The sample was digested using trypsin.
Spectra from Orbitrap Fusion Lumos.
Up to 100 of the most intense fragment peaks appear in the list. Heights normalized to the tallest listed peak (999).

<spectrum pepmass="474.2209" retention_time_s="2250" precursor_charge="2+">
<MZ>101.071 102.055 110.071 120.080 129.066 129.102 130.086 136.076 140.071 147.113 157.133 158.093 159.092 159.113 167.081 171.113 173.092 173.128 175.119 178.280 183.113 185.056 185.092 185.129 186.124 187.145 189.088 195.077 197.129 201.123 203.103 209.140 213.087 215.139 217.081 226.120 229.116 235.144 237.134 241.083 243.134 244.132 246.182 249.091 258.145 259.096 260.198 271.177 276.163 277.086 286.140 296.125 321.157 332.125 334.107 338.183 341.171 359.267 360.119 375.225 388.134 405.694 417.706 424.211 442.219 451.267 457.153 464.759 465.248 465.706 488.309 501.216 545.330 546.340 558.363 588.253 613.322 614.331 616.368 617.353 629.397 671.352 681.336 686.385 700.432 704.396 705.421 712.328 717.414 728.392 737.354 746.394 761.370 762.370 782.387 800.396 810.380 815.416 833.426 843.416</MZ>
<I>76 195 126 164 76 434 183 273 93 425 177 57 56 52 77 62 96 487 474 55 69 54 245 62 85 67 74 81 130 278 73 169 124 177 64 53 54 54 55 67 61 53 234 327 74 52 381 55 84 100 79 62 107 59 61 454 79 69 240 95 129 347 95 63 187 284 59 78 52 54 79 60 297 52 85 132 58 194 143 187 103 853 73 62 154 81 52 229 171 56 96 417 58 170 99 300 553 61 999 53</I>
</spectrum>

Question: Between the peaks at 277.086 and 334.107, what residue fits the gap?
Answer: Here the gap is 57.021, a match for glycine (G) with its residue mass of 57.021.

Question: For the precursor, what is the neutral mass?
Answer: That works out to 946.427 Da: (m/z − 1.00728) × 2.

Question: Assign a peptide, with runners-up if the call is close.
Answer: M(+15.99)EGYLYR (near certain)

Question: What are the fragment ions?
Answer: 175.119 [y1+] | 338.183 [y2+] | 451.267 [y3+] | 614.331 [y4+] | 671.352 [y5+] | 800.396 [y6+] | 277.086 [b2+] | 334.107 [b3+] | 158.093 [y1-NH3+] | 321.157 [y2-NH3+] | 782.387 [y6-H2O+] | 213.087 [b2-CH4SO+] | 249.091 [a2+] | 442.219 [precursor-CH4SO++] | 465.706 [precursor-NH3++] | 102.055 [Imm-E] | 136.076 [Imm-Y]

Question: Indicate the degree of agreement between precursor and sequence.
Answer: Calculated m/z 474.2182 implies an error of +5.7 ppm.